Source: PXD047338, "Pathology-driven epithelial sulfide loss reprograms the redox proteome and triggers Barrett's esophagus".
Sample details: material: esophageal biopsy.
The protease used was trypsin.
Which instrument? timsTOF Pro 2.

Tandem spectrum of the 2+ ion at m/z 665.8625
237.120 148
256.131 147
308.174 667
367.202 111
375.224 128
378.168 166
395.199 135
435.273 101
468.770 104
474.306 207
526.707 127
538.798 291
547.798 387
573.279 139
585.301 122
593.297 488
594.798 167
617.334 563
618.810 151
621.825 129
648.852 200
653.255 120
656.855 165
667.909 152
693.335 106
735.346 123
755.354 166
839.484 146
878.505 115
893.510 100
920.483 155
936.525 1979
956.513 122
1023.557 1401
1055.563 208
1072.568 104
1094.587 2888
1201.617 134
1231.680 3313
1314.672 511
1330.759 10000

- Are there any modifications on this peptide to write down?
  No modification to report.

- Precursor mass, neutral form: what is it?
  1329.710 Da, found by subtracting 1.00728 from the m/z and multiplying the difference by 2.

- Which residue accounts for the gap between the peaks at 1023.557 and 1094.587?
  The residue matching the gap of 71.030 is alanine (A), residue mass 71.037.

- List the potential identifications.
  VHASPEHVVVTR 0.99

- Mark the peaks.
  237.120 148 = none
256.131 147 = int ASP
308.174 667 = b3
367.202 111 = none
375.224 128 = none
378.168 166 = none
395.199 135 = b4
435.273 101 = int HVVV
468.770 104 = y8 2+
474.306 207 = y4
526.707 127 = none
538.798 291 = y10-H2O 2+
547.798 387 = y10 2+
573.279 139 = none
585.301 122 = none
593.297 488 = none
594.798 167 = none
617.334 563 = none
618.810 151 = none
621.825 129 = none
648.852 200 = none
653.255 120 = none
656.855 165 = p-H2O 2+
667.909 152 = none
693.335 106 = none
735.346 123 = none
755.354 166 = none
839.484 146 = y7
878.505 115 = none
893.510 100 = none
920.483 155 = none
936.525 1979 = y8
956.513 122 = b9
1023.557 1401 = y9
1055.563 208 = b10
1072.568 104 = none
1094.587 2888 = y10
1201.617 134 = none
1231.680 3313 = none
1314.672 511 = none
1330.759 10000 = none